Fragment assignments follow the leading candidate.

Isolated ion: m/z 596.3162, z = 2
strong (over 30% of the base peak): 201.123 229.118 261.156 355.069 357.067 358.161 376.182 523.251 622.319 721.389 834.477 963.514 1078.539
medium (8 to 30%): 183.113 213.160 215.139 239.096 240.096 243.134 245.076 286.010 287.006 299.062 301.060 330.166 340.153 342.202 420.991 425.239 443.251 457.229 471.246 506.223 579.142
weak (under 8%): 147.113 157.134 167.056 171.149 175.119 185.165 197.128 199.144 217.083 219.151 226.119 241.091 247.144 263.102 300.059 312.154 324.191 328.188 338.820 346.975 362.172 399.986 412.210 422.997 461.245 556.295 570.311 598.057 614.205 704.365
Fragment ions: 147.11 -> y1 | 261.16 -> y2 | 376.18 -> y3 | 523.25 -> y4 | 622.32 -> y5 | 721.39 -> y6 | 834.48 -> y7 | 963.51 -> y8 | 1078.54 -> y9 | 229.12 -> b2 | 358.16 -> b3 | 471.25 -> b4 | 570.31 -> b5 | 506.22 -> y4-NH3 | 704.37 -> y6-NH3 | 340.15 -> b3-H2O | 201.12 -> a2 | 330.17 -> a3 | 443.25 -> a4 | 171.15 -> int VV-CO | 185.17 -> int IV-CO | 199.14 -> int VV | 213.16 -> int IV | 215.14 -> int EI-CO | 217.08 -> int DE-CO | 219.15 -> int VF-CO | 243.13 -> int EI | 245.08 -> int DE | 247.14 -> int VF | 263.10 -> int FD | 324.19 -> int EIV-H2O | 342.20 -> int EIV | 362.17 -> int VFD | 457.23 -> int DEIV
Putative peptide: IDEIVVFDNK (confident)
Mods: none
Formula: C54H86N12O18
Theoretical neutral mass: 1190.6183 Da
Precursor mass error: -0.4 ppm
Bonds covered: 9 of 9
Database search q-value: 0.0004
Order not fixed by the main ion series: none

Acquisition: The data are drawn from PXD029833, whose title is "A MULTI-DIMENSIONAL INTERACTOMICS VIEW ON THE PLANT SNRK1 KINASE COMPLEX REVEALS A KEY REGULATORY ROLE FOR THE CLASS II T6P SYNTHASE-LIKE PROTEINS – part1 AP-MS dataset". Sample species: Arabidopsis thaliana. The peptides come from proteins digested with trypsin.